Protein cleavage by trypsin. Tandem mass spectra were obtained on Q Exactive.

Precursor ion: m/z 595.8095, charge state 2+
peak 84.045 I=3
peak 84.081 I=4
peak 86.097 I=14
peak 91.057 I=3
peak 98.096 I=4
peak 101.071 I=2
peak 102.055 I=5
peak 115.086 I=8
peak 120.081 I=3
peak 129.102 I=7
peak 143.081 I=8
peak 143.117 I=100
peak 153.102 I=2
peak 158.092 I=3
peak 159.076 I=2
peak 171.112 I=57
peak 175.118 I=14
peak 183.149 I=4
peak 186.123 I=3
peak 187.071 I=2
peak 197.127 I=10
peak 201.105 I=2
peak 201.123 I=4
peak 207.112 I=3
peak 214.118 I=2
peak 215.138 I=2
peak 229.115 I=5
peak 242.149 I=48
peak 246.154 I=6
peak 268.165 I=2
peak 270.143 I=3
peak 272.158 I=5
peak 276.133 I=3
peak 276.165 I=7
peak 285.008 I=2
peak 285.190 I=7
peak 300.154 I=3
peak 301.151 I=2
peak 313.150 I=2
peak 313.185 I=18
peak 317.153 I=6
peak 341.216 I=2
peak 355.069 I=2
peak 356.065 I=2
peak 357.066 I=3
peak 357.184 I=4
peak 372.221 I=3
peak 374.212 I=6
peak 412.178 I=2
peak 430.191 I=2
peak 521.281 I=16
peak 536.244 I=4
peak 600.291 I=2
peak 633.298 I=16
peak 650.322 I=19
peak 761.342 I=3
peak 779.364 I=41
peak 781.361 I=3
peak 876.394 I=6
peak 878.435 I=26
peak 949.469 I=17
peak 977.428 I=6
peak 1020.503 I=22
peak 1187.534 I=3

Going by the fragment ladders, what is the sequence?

Precursor m/z = 595.8095, charge = 2+, neutral mass = 1189.604 Da.

From a start of water plus a proton (19.018), the y ions read from the C-terminal end:
y1 175.118: +156.100 = R
y2 246.154: +71.036 = A
y3 374.212: +128.058 = Q
y4 521.281: +147.069 = F
y5 650.322: +129.041 = E
y6 779.364: +129.042 = E
y7 878.435: +99.071 = V
y8 949.469: +71.034 = A
y9 1020.503: +71.034 = A
From the final y ion to the full peptide (MH+): 170.11 = possibly A + V, or G + L/I

From a start of one proton (1.007), the b ions read from the N-terminal end:
b2 171.112: +170.105 = possibly A + V, or G + L/I
b3 242.149: +71.037 = A
b4 313.185: +71.036 = A

Result: <gap 170.105>AAVEEFQAR, incomplete where a mass is shown.

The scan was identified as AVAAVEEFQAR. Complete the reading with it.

AV accounts for the 170.105 gap (calc. 170.106).
Whole peptide: calculated 1189.609 Da, measured 1189.604.

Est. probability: 0.99
Peak labels:
84.045 imm. E-H2O
101.071 imm. Q
102.055 imm. E
115.086 internal AA-CO
120.081 imm. F
143.081 internal AA
143.117 a2
153.102 b2-H2O
158.092 y1-NH3
171.112 b2
175.118 y1
201.123 internal VE-CO
229.115 internal VE
242.149 b3
246.154 y2
276.133 internal FQ
285.190 a4
300.154 internal AVE
313.185 b4
317.153 y5-NH3^2
341.216 internal VAAV
357.184 y3-NH3
374.212 y3
521.281 y4
633.298 y5-NH3
650.322 y5
779.364 y6
878.435 y7
949.469 y8
1020.503 y9